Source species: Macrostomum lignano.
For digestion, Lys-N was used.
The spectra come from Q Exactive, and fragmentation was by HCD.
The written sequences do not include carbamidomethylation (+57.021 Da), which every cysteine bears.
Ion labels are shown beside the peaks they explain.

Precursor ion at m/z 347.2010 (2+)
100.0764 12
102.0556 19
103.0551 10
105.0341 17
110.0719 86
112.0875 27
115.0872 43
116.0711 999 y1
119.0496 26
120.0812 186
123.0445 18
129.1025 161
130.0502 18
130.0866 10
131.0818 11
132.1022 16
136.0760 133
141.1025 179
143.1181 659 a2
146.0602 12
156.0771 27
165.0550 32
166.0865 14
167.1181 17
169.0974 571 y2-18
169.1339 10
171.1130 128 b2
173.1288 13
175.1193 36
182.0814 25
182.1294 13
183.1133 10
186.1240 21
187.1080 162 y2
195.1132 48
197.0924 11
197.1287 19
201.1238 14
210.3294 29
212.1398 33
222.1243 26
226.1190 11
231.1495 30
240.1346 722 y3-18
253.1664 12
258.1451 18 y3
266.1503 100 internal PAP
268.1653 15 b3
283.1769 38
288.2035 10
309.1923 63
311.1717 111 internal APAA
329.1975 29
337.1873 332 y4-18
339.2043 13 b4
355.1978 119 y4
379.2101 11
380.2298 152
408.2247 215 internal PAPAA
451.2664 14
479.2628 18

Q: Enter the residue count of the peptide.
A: Residues: 8.

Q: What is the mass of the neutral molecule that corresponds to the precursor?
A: 692.387 Da. Working: subtract the proton mass 1.00728 from the m/z, then multiply by 2.

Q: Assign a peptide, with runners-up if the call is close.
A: AVPAPAAP, probability 0.99

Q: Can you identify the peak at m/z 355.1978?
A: m/z 355.1978 is assigned as y4, that is, the last 4 residues (PAAP), charge 1+.

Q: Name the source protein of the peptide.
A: DBF4-type domain-containing protein (BOX15_Mlig017237g2, A0A267FNJ4), residues 315 to 322; number of other genes with the same peptide: 2.

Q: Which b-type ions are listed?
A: b2, b3 and b4.

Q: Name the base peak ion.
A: The ion at m/z 116.0711 is y1, corresponding to the last residue (P), charge 1+.